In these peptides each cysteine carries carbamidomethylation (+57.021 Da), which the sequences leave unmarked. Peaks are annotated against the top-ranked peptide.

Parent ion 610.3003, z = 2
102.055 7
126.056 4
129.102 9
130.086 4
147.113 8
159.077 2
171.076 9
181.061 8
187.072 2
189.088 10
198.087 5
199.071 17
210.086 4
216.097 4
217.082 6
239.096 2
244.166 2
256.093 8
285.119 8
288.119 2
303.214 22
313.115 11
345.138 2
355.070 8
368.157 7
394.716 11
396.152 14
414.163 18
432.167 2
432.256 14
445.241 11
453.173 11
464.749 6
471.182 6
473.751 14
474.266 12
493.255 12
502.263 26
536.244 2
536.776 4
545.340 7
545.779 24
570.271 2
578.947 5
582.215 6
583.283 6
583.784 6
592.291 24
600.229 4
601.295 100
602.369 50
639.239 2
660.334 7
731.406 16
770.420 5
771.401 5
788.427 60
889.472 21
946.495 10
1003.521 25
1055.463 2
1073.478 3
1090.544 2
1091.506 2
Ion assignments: 601.295 [precursor-H2O++], 788.427 [y7+], 602.369 [y5+], 502.263 [y10++], 1003.521 [y10+], 545.779 [y11++], 303.214 [y2+], 889.472 [y8+], 414.163 [b5-H2O+], 199.071 [b2-H2O+], 731.406 [y6+], 473.751 [y9++], 432.256 [y3+], 493.255 [y10-H2O++], 394.716 [y7++], 445.241 [y8++], 313.115 [b4-H2O+], 189.088 [a2+], 946.495 [y9+], 129.102 [y1-H2O+], 147.113 [y1+], 256.093 [b3-H2O+], 102.055 [a1+], 545.340 [y4+], 471.182 [b6-H2O+], 217.082 [b2+], 464.749 [y9-H2O++], 770.420 [y7-H2O+], 198.087 [internal-GGT-H2O], 771.401 [y7-NH3+], 130.086 [y1-NH3+], 536.776 [y11-H2O++], 600.229 [b7-H2O+], 216.097 [internal-GGT], 1073.478 [b11+], 1090.544 [y11+], 159.077 [internal-GT], 288.119 [internal-TGE], 187.072 [internal-GE], 1055.463 [b11-H2O+], 345.138 [internal-GTGE], 432.167 [b5+]
Best candidate: ESGGTGEGLERK
Chance of being right: 99%
Mods: none
Elemental formula: C48H82N16O21
Theoretical neutral mass: 1218.5840 Da
Mass error: +1.6 ppm
Protein match: Zinc finger protein 646 (ZNF646, O15015)
Protein positions: 753-764
Order taken from the database: none

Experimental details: Taxon: Homo sapiens. Recorded for this sample: strain: U2OS; treatment: hydroxyurea; time: 24 h; extract: His10-SUMO-2 conjugate purification (denaturing). The peptides come from proteins digested with trypsin. Fragmentation technique: HCD.